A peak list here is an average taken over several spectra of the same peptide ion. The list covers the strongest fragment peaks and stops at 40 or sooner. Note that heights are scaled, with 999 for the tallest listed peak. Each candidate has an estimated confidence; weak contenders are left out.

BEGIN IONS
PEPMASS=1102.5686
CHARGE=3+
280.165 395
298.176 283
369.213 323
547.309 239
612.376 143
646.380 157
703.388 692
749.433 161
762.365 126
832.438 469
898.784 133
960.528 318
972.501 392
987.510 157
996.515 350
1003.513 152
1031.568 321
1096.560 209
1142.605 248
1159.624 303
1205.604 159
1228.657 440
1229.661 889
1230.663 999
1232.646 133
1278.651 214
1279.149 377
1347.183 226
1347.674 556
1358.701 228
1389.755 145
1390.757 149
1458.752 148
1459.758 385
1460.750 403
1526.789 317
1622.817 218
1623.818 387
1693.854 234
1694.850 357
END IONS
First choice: ALLTNVHGLNLEN(deam)WQEELAQAKEPFNLGR
Assignment confidence: 0.60
Alternative assignments: ALLTNVHGLN(deam)LENWQEELAQAKEPFNLGR (0.30)
Localization is not certain.
Protein match: Bifunctional aspartokinase/homoserine dehydrogenase 1 (thrA, P00561) | Position in protein: 508-536 | Organism: Escherichia coli
Explained peaks (top candidate): 1230.663: y11; 703.388: y6; 1347.674: y23^2+; 832.438: y7; 1228.657: b22-H2O^2+; 1279.149: y22^2+; 1031.568: y9; 960.528: y8; 1159.624: y10; 1142.605: y10-NH3; 1096.560: parent-H2O^3+; 749.433: b7; 1003.513: y26^3+; 1390.757: b13; 612.376: b6

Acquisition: Sampled organism(s): Escherichia coli. Fragment ions were generated by HCD.